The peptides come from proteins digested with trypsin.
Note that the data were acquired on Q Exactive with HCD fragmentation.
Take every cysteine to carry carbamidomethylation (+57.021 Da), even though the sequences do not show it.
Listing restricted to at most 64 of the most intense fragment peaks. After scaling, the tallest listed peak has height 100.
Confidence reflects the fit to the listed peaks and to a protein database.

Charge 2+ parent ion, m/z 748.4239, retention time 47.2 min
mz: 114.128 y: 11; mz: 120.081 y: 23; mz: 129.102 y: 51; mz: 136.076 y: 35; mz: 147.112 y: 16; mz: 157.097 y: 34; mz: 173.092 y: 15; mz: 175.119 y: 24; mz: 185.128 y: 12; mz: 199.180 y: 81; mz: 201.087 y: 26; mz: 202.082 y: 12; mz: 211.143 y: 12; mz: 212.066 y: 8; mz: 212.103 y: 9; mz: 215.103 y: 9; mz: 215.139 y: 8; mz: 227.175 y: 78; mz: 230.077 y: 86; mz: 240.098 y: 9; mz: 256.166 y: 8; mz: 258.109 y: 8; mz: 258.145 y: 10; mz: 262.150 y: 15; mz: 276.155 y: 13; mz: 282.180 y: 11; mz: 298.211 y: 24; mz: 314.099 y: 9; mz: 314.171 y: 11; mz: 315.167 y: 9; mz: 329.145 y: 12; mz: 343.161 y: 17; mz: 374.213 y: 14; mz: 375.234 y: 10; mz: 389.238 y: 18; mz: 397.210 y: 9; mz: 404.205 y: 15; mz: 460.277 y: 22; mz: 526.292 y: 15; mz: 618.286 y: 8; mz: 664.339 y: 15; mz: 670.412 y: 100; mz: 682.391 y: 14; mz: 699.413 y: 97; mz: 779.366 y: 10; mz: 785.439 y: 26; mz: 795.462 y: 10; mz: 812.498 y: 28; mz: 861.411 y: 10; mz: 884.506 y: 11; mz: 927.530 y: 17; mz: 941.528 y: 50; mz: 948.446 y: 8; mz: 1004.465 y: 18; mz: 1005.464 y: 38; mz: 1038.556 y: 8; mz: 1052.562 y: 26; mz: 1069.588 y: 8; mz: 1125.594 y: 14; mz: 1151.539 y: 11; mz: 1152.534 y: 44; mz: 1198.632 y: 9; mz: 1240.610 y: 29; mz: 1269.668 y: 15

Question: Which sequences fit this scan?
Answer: LLAEQGVDPLALEK
ID confidence: very strong, 99%

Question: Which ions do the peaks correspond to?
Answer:
y1+ 147.112
y2+ 276.155
y3+ 389.238
y4+ 460.277
y6+ 670.412
y7+ 785.439
y8+ 884.506
y9+ 941.528
y10+ 1069.588
y11+ 1198.632
y12+ 1269.668
b2+ 227.175
b3+ 298.211
y1-H2O+ 129.102
y2-H2O+ 258.145
y10-NH3+ 1052.562
y10-H2O++ 526.292
a2+ 199.180
internal PLA 282.180
internal LAE 314.171
internal AEQ 329.145
internal DPLA 397.210

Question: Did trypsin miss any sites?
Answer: The peptide contains none.

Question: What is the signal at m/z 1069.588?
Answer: You are looking at y10+ at m/z 1069.588, which corresponds to the last 10 residues (QGVDPLALEK), charge 1+.